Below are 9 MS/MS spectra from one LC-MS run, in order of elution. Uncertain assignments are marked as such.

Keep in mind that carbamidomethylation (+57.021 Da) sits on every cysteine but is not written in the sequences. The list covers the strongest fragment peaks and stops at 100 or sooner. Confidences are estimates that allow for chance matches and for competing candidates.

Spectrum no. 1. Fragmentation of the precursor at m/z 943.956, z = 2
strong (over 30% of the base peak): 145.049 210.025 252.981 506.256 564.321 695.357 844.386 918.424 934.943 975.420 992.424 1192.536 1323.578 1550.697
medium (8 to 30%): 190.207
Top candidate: AKHNLMTVEQNN[+0.9840]GSSQK (0.85)
Bonds covered: 6 of 16
Assignments: 506.256 = y5; 992.424 = y9; 1192.536 = y11 +TV; 1323.578 = y12 +M; 1550.697 = y14 +NL; 844.386 = y15^2 +H; 564.321 = b5; 695.357 = b6 +M; 934.943 = prec-18^2

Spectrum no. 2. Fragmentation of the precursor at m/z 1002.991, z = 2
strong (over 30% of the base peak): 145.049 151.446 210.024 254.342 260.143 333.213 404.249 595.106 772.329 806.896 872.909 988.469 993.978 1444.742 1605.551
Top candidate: MKDQGPDKENSGAIEASVK at M+1 (0.90)
Bonds covered: 4 of 18
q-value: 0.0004
Protein match: Protein virilizer homolog (VIRMA, Q69YN4)
Protein's organism: Homo sapiens
Assignments: 333.213 = y3 +SVK; 404.249 = y4 +A; 260.143 = b2 +MK; 772.329 = b7; 806.896 = y16-17^2; 993.978 = prec-17^2

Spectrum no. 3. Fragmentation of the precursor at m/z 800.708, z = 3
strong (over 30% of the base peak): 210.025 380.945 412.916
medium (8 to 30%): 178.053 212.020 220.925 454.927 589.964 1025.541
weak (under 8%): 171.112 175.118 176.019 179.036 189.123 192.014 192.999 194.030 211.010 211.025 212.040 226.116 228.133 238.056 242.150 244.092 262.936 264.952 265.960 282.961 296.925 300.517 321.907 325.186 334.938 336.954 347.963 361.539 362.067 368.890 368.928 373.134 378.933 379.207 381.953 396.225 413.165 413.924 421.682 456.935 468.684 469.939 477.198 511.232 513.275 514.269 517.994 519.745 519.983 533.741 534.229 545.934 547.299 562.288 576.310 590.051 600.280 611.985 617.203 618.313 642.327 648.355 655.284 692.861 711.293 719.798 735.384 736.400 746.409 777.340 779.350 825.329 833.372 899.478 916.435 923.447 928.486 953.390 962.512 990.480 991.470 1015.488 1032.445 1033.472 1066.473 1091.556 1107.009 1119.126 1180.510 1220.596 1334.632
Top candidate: IQHN[+0.9840]GNCQLNEENLSTKTEAV (0.80); else IQHNGN[+0.9840]CQLNEENLSTKTEAV (0.05)
Protein match: Splicing regulatory glutamine/lysine-rich protein 1 (SREK1, Q8WXA9)
Protein's organism: Homo sapiens
Assignments under the best match: 189.123 = y2 +AV; 547.299 = y5 +KTE; 648.355 = y6 +T; 735.384 = y7 +S; 962.512 = y9 +NL; 1091.556 = y10 +E; 1220.596 = y11 +E; 1334.632 = y12 +N; 242.150 = b2 +IQ; 379.207 = b3 +H; 825.329 = b7; 413.165 = b7^2; 953.390 = b8 +Q; 477.198 = b8^2; 1066.473 = b9 +L; 533.741 = b9^2; 1180.510 = b10 +N; 655.284 = b11^2 +E; 719.798 = b12^2 +E; 833.372 = b14^2 +NL; 991.470 = b17^2 +STK; 171.112 = y2-18; 916.435 = y16-18^2; 534.229 = b5-17; 468.684 = b8-17^2; 711.293 = b12-17^2; 1033.472 = b18-17^2

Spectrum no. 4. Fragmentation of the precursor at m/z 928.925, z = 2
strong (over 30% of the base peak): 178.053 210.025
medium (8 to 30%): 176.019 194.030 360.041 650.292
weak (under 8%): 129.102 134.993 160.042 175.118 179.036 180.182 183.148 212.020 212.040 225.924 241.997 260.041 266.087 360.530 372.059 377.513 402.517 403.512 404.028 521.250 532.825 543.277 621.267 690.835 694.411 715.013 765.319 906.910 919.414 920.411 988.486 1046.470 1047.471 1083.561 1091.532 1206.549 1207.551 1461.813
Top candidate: TAQCFLRVDDESMQR at M+1 (0.80)
Assignments: 175.118 = y1 +R; 521.250 = y4 +SMQ; 650.292 = y5 +E; 765.319 = y6 +D; 1091.532 = b9; 1206.549 = b10 +D; 919.414 = prec-18^2; 1207.551 = b10 isotope

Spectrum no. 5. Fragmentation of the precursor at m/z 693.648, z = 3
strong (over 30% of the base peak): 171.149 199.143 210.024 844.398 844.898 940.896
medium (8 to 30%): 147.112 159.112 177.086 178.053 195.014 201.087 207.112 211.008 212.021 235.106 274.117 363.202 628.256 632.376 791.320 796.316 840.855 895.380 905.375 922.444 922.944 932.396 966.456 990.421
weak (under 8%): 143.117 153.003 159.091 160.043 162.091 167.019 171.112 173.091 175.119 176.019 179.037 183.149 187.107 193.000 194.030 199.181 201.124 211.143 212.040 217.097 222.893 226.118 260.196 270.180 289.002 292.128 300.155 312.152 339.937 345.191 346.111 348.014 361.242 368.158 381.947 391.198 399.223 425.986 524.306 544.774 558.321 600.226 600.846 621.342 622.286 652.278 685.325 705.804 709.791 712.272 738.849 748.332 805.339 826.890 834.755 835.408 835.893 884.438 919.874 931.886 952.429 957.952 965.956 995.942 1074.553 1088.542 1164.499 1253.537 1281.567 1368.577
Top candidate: VVAEVYDQERFDNSDLSA with a sodium ion in place of a proton (+21.982 Da) (unlocalised) (0.90)
Assignments: 177.086 = y2 +SA; 628.256 = y6; 652.278 = y11^2; 709.791 = y12^2 +D; 791.320 = y13^2 +Y; 840.855 = y14^2 +V; 905.375 = y15^2 +E; 940.896 = y16^2 +A; 990.421 = y17^2 +V; 199.143 = b2 +VV; 270.180 = b3 +A; 399.223 = b4 +E; 895.380 = b15^2; 931.886 = y16-18^2; 171.149 = a2; 300.155 = int VAE; 932.396 = y16-18^2 isotope

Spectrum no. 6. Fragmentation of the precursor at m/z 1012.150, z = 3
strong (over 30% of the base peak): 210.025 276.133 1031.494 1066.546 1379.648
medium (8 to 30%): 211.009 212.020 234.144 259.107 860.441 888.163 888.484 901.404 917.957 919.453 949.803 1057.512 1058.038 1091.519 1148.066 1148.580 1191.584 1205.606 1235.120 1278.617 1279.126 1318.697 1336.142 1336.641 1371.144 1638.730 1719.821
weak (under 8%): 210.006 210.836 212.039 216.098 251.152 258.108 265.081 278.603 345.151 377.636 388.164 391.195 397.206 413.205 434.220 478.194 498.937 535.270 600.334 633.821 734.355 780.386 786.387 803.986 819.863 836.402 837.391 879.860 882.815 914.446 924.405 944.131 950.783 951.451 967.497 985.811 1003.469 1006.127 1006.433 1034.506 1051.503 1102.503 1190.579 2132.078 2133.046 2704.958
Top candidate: FQSDSSSYPTVDSNSLLGQSRLETAESK at M+1 (0.99)
Bonds covered: 16 of 27
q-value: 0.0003
Protein match: Serine/arginine repetitive matrix protein 2 (SRRM2, Q9UQ35)
Protein's organism: Homo sapiens
Assignments: 234.144 = y2 +SK; 434.220 = y4 +AE; 535.270 = y5 +T; 1148.580 = y10; 1205.606 = y11 +G; 1318.697 = y12 +L; 860.441 = y16^2; 917.957 = y17^2 +D; 967.497 = y18^2 +V; 2132.078 = y20 +PT; 1066.546 = y20^2; 1148.066 = y21^2 +Y; 1191.584 = y22^2 +S; 1235.120 = y23^2 +S; 1278.617 = y24^2 +S; 1379.648 = y26^2 +SD; 276.133 = b2 +FQ; 478.194 = b4 +SD; 1336.142 = b25^2; 1058.038 = y20-17^2; 1371.144 = y26-17^2; 259.107 = b2-17; 345.151 = b3-18; 1006.127 = prec-17^3; 216.098 = int QS; 413.205 = int PTVD; 1279.126 = y24^2 isotope; 1336.641 = b25^2 isotope

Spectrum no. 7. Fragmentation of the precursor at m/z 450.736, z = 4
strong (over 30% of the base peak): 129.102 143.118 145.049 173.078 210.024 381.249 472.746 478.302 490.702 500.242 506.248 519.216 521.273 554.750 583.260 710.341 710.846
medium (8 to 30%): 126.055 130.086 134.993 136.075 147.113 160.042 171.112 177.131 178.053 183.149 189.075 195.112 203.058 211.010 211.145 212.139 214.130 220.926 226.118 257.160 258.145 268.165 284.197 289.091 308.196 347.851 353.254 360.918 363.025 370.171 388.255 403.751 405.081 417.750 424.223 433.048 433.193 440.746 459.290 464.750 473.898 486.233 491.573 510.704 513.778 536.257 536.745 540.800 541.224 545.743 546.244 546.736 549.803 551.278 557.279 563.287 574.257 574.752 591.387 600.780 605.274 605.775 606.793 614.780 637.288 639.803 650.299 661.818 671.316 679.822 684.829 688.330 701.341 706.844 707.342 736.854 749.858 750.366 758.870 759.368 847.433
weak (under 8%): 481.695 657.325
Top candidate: LGLPPLTPEQQEALQK with a calcium ion in place of two protons (+37.947 Da) (unlocalised) (0.90)
Assignments: 147.113 = y1 +K; 388.255 = y3 +LQ; 459.290 = y4 +A; 554.750 = y9^2; 605.274 = y10^2 +T; 661.818 = y11^2 +L; 710.341 = y12^2 +P; 758.870 = y13^2 +P; 171.112 = b2 +LG; 284.197 = b3 +L; 381.249 = b4 +P; 478.302 = b5 +P; 591.387 = b6 +L; 129.102 = y1-18; 130.086 = y1-17; 257.160 = y2-18; 258.145 = y2-17; 433.193 = y7-17^2; 545.743 = y9-18^2; 701.341 = y12-18^2; 749.858 = y13-18^2; 143.118 = a2; 353.254 = a4; 268.165 = int GLP; 308.196 = int LPP; 605.775 = y10^2 isotope; 710.846 = y12^2 isotope; 750.366 = y13-18^2 isotope; 759.368 = y13^2 isotope

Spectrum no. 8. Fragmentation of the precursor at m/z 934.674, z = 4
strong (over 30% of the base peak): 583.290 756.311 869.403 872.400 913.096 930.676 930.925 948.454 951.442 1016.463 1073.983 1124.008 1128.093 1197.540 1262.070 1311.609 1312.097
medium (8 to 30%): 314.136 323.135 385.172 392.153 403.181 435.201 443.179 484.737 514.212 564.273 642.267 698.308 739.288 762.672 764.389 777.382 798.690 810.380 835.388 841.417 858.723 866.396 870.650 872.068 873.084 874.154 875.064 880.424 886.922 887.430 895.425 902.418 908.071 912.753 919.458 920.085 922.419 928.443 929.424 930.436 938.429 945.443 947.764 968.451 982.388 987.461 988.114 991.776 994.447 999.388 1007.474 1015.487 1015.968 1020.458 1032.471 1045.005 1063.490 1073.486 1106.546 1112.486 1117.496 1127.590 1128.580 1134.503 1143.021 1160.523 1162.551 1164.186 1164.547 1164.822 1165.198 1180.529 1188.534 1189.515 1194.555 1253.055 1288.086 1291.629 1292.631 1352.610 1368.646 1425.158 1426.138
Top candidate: ENPSEEAQNLVEFTDEEGYGRYLDLHDCYLK at M+2 (0.99)
Bonds covered: 16 of 30
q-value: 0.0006
Assignments: 583.290 = y4; 698.308 = y5 +D; 835.388 = y6 +H; 948.454 = y7 +L; 1063.490 = y8 +D; 886.922 = y14^2; 951.442 = y15^2 +E; 1015.968 = y16^2 +E; 1073.486 = y17^2 +D; 1124.008 = y18^2 +T; 1197.540 = y19^2 +F; 798.690 = y19^3; 1262.070 = y20^2 +E; 1311.609 = y21^2 +V; 1425.158 = y23^2 +NL; 1164.186 = y29^3; 999.388 = b9; 1112.486 = b10 +L; 930.436 = y7-18; 1007.474 = y16-17^2; 1188.534 = y19-18^2; 1253.055 = y20-18^2; 323.135 = b3-18; 739.288 = b7-18; 982.388 = b9-17; 1189.515 = b21-17^2; 314.136 = int PSE; 443.179 = int PSEE; 514.212 = int PSEEA; 887.430 = y14^2 isotope; 1016.463 = y16^2 isotope; 1073.983 = y17^2 isotope

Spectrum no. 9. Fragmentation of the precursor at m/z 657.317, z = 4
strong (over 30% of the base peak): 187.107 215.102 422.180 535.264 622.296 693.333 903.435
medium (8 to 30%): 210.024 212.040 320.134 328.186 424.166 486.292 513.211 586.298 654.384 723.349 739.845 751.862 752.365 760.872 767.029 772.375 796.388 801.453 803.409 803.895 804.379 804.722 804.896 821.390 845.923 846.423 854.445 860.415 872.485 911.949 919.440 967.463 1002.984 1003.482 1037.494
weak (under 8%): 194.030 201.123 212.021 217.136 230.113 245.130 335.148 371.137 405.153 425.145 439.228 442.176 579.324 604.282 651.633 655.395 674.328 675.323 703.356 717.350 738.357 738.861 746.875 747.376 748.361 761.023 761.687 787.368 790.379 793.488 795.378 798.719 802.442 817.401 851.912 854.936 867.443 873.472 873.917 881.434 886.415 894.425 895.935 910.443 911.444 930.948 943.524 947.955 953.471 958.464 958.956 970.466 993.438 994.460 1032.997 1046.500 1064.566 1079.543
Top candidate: DVLMTQTPLSLPVSLGDQASISCR and a calcium ion in place of two protons (+37.947 Da), position not fixed by the fragments (0.40)
Assignments: 335.148 = y2 +CR; 422.180 = y3 +S; 535.264 = y4 +I; 622.296 = y5 +S; 693.333 = y6 +A; 821.390 = y7 +Q; 919.440 = y17^2; 215.102 = b2 +DV; 328.186 = b3 +L; 405.153 = y3-17; 604.282 = y5-18; 675.323 = y6-18; 910.443 = y17-18^2; 187.107 = a2

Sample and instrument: The study covers Homo sapiens and Mus musculus. enzyme=trypsin. Spectrometer: Q Exactive.